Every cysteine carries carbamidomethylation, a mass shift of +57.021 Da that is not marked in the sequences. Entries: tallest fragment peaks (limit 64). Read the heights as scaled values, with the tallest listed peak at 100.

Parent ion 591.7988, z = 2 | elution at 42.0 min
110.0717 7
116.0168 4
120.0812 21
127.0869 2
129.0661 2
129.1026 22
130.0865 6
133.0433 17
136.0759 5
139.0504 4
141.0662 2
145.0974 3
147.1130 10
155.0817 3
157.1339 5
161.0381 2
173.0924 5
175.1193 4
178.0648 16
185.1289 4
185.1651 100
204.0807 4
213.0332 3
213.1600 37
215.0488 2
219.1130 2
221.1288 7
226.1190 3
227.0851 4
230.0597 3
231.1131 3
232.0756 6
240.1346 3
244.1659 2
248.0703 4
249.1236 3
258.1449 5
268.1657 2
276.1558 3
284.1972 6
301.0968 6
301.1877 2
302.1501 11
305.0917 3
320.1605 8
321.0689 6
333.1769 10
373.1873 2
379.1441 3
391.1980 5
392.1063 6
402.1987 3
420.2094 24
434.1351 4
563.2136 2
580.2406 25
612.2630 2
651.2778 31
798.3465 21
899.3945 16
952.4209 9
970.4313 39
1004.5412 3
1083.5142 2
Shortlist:
#1 VIATFACSGEK (confidence 0.99)
Chemical formula: C51H83N13O17S
Error: +6.7 ppm
Species: Mus musculus
Neutral mass: 1181.583 Da
Stretches of unproven order: none
Labelled peaks: 185.1651 a2; 970.4313 y9; 213.1600 b2; 651.2778 y6; 580.2406 y5; 420.2094 y4; 129.1026 y1-H2O; 798.3465 y7; 120.0812 imm. F; 133.0433 imm. C(cam); 899.3945 y8; 302.1501 int(ATF-H2O); 333.1769 y3; 147.1130 y1; 952.4209 y9-H2O; 320.1605 int(ATF); 221.1288 int(TF-CO); 130.0865 y1-NH3; 232.0756 int(AC); 284.1972 b3; 173.0924 int(AT); 391.1980 int(ATFA); 157.1339 int(IA-CO); 258.1449 y2-H2O; 434.1351 int(CSGE); 185.1289 int(IA); 248.0703 int(CS); 204.0807 int(AC-CO); 155.0817 int(AT-H2O); 249.1236 int(TF); 402.1987 y4-H2O; 230.0597 int(CS-H2O); 305.0917 int(CSG); 379.1441 int(FAC); 145.0974 int(AT-CO); 276.1558 y2; 231.1131 int(TF-H2O); 563.2136 y5-NH3; 1083.5142 y10; 219.1130 int(FA)

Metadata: Species: Mus musculus. Recorded for this sample: strain: C57BL/6J; material: isolated lung alveolar type 2 cells; genotype: Sftpc I73T knock-in with Emc3 deletion in AT2 cells (I73T/CreERT;Emc3 flox/flox). Protease used: trypsin. Which instrument and fragmentation? Q Exactive HF and HCD.